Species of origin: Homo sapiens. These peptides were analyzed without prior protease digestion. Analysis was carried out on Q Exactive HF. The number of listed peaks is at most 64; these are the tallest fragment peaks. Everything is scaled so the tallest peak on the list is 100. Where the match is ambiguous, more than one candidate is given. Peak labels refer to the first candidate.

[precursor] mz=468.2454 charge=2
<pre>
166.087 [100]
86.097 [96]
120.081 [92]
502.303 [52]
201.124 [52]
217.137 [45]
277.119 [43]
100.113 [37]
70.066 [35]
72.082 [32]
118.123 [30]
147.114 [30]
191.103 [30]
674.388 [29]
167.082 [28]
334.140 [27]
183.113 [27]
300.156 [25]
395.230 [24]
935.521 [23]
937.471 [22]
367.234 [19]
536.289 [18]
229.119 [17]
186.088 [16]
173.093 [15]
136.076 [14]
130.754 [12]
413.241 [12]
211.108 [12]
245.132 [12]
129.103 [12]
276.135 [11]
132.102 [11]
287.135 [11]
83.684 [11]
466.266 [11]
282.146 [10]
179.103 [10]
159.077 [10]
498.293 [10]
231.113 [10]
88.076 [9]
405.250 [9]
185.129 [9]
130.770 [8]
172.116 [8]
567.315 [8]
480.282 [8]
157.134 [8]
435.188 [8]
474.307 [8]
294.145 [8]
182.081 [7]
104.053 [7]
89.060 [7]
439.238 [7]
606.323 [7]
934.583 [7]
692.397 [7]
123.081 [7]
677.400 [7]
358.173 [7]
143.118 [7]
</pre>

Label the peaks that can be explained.
166.087 [y1], 294.145 [y2], 229.119 [b2], 300.156 [b3], 413.241 [b4], 276.135 [y2-H2O], 277.119 [y2-NH3], 334.140 [y3-NH3], 435.188 [y4-NH3], 211.108 [b2-H2O], 282.146 [b3-H2O], 395.230 [b4-H2O], 466.266 [b5-H2O], 567.315 [b6-H2O], 201.124 [a2], 157.134 [int AL-CO], 159.077 [int TG], 173.093 [int AT], 185.129 [int AL], 186.088 [int GQ], 287.135 [int TGQ], 358.173 [int ATGQ], 72.082 [V immonium], 86.097 [L/I immonium], 120.081 [F immonium]

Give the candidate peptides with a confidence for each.
EVALATGQF
Probability: 99%

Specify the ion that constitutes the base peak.
m/z 166.087 is labelled y1, which refers to the last residue (F), charge 1+.